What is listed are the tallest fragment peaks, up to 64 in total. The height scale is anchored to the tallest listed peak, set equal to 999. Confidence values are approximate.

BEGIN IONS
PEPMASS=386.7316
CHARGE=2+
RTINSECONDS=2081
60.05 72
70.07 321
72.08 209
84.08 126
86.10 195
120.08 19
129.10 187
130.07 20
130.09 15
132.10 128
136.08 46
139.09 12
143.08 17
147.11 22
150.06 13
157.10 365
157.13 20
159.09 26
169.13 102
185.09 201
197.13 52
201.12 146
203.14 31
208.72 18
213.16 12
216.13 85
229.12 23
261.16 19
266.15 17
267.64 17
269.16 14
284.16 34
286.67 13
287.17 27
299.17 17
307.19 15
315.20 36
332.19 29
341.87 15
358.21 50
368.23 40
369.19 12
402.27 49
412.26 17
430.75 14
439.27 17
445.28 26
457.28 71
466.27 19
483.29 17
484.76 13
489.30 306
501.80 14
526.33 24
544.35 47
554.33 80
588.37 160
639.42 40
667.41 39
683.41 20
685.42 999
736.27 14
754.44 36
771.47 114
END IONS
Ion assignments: 132.10: y1 +L; 203.14: y2 +A; 402.27: y4 +KA; 489.30: y5 +S; 588.37: y6 +V; 685.42: y7 +P; 185.09: b2 +SP; 284.16: b3 +V; 667.41: y7-H2O; 266.15: b3-H2O; 60.05: a1; 157.10: a2; 143.08: int AA; 169.13: int PV-CO; 197.13: int PV; 216.13: int SK; 269.16: int SKA-H2O; 287.17: int SKA; 315.20: int VSK; 358.21: int SKAA; 412.26: int PVSK; 483.29: int PVSKA; 554.33: int PVSKAA; 70.07: imm P; 72.08: imm V; 84.08: imm K-NH3; 86.10: imm L/I
Proposed sequence: SPVSKAAL (confidence 80%); alternatively SPVKAGTL (confidence 15%)

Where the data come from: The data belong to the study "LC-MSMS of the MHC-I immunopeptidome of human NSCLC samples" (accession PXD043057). Organism: Homo sapiens. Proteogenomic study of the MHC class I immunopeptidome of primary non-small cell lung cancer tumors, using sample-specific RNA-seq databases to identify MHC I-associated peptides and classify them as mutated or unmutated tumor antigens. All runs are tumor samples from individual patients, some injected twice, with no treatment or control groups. Conditions of this sample: material: lung tumor tissue; clinical group: non-small cell lung carcinoma; extract: MHC class I immunoprecipitation (W6/32), eluted peptides. Digestion: none; peptides measured without protease treatment. The spectra were recorded on orbitrap.